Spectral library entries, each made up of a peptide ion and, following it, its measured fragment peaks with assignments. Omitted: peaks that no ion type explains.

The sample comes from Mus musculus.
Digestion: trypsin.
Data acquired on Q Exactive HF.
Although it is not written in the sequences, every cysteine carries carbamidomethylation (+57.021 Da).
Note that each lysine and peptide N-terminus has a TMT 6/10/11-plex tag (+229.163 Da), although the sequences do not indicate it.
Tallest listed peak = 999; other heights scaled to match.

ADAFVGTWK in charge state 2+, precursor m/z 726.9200
120.081	634	imm F
230.171	999	cleaved tag
273.213	136	a1+
301.208	271	b1+
376.276	220	y1+
416.235	139	b2+
487.272	76	b3+
562.358	34	y2+
606.346	42	a4+
634.341	90	b4+
720.427	38	y4+
Assignment confidence: 99%

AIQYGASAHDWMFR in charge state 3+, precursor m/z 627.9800
101.072	135	imm Q
110.072	999	imm H
120.081	188	imm F
136.076	714	imm Y
158.093	104	y1-NH3+
175.119	352	y1+
181.109	83	internal AH-CO
209.104	85	internal AH
221.092	67	internal YG
225.099	33	internal HD-CO
230.170	406	cleaved tag
253.093	221	internal HD
273.213	154	a1+
274.119	63	internal DW-CO
290.133	34	internal WM-CO
301.208	464	b1+
302.114	135	internal DW
305.161	140	y2-NH3+
318.128	32	internal WM
322.188	100	y2+
324.130	82	internal AHD
386.297	141	a2+
411.161	60	internal SAHD
414.292	576	b2+
436.202	58	y3-NH3+
439.174	61	internal HDW
446.199	67	y6++
453.229	87	y3+
514.356	99	a3+
542.351	840	b3+
622.321	32	b10++
639.308	560	y4+
677.422	60	a4+
705.415	142	b4+
745.410	45	b5-NH3+
754.336	309	y5+
762.436	326	b5+
805.477	69	a6+
833.475	141	b6+
891.397	99	y6+
892.510	48	a7+
902.497	61	b7-H2O+
920.506	93	b7+
962.434	48	y7+
1049.464	57	y8+
1177.522	62	y10+
Assignment confidence: 90%

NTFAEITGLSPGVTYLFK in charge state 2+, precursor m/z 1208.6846
120.081	50	imm F
155.082	68	internal PG
230.171	999	cleaved tag
254.150	110	internal PGV
344.214	269	b1+
355.197	67	internal GLSP
376.276	453	y1+
417.268	106	a2+
445.262	310	b2+
523.345	261	y2+
564.336	191	a3+
592.332	355	b3+
635.376	66	a4+
636.432	182	y3+
663.368	337	b4+
764.420	254	a5+
775.383	52	b5-NH3+
792.411	678	b5+
799.496	203	y4+
900.537	83	y5+
905.497	179	b6+
1006.545	57	b7+
1063.562	206	b8+
1153.681	80	y8+
Assignment confidence: 99%

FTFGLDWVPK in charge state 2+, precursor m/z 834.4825
120.081	122	imm F
159.092	146	imm W
221.129	32	internal TF-CO
230.171	966	cleaved tag
249.124	23	internal TF
274.120	21	internal DW-CO
302.114	29	internal DW
306.145	22	internal TFG
349.244	164	a1+
376.277	226	y1+
377.239	256	b1+
433.209	24	internal FGLD
450.292	72	a2+
460.276	34	b2-H2O+
473.330	999	y2+
478.287	208	b2+
572.399	60	y3+
597.363	65	a3+
625.357	104	b3+
682.378	197	b4+
758.481	43	y4+
767.467	62	a5+
795.463	102	b5+
910.490	704	b6+
1068.577	88	a7+
1096.567	109	b7+
1195.636	47	b8+
Assignment confidence: 99%

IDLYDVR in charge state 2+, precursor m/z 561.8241
112.087	29	imm R-NH3
136.076	110	imm Y
157.109	15	y1-H2O+
158.093	114	y1-NH3+
175.119	410	y1+
187.108	30	internal DV-CO
201.124	34	internal DL-CO
215.103	15	internal DV
229.118	21	internal DL
230.171	351	cleaved tag
256.177	16	y2-H2O+
257.161	105	y2-NH3+
274.188	999	y2+
279.098	24	internal YD
315.260	95	a1+
343.254	92	b1+
372.188	15	y3-NH3+
392.182	17	internal DLY
458.282	384	b2+
543.372	38	a3+
571.366	161	b3+
665.363	69	y5+
706.434	31	a4+
734.430	64	b4+
780.389	18	y6+
849.458	214	b5+
Assignment confidence: 99%